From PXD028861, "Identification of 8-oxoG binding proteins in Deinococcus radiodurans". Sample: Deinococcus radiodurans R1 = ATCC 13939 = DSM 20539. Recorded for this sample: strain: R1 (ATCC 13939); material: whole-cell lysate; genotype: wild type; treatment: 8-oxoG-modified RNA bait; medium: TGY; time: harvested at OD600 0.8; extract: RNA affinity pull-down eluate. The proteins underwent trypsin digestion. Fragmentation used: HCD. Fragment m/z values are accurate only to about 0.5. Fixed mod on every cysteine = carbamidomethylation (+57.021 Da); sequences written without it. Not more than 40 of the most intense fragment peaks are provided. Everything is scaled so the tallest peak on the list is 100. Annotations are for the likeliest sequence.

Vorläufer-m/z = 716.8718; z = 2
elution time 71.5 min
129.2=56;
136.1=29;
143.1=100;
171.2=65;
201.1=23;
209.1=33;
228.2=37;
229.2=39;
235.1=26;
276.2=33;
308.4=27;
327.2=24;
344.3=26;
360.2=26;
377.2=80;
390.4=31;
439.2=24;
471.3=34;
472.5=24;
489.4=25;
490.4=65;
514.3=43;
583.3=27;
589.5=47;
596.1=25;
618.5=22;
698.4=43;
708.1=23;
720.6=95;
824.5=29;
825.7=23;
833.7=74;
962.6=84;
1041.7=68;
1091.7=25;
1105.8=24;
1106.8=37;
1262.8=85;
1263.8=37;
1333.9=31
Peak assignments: 276.2 (y2) | 377.2 (y3) | 490.4 (y4) | 589.5 (y5) | 720.6 (y6) | 833.7 (y7) | 962.6 (y8) | 1091.7 (y9) | 1262.8 (y11) | 1333.9 (y12) | 171.2 (b2) | 228.2 (b3) | 471.3 (b5) | 129.2 (y1-H2O) | 360.2 (y3-NH3) | 583.3 (b6-NH3) | 143.1 (a2) | 708.1 (prec-H2O^2) | 1263.8 (y11 isotope)
Rank 1: VAGNEELMVLTEK
Est. probability: 99%
Competing matches: none found
Mods: none; Calculated monoisotopic mass: 1431.7279 Da; Error: +0.8 ppm; Share of listed intensity explained: 61%; Precursor neutral mass: 1431.729 Da; Termini: one end was not made by the enzyme